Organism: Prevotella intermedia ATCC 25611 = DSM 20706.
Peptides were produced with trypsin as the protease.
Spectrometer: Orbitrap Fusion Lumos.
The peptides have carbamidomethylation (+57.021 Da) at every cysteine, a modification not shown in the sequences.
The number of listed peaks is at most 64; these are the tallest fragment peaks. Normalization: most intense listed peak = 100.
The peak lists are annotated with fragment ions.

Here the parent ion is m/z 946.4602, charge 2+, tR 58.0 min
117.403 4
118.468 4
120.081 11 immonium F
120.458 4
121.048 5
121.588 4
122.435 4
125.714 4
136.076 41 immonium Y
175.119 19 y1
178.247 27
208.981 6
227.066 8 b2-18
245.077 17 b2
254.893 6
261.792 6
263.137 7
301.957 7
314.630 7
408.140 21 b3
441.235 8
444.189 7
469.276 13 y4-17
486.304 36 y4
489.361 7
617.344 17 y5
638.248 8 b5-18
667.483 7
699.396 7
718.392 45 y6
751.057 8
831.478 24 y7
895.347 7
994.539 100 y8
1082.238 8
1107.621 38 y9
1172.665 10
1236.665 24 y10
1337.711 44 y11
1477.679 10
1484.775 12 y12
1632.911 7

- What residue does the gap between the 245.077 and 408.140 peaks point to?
  The distance between the peaks is 163.063, which fits the residue mass of tyrosine (Y), 163.063.

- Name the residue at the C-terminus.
  Arginine, written R.

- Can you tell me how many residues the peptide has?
  The peptide has 15 residues.

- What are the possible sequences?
    EDYFTEIYITMPTLR (prob. 99%)

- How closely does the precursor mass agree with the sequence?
  The theoretical m/z is 946.4610, which gives an error of -0.8 ppm.

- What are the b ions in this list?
  b2 and b3.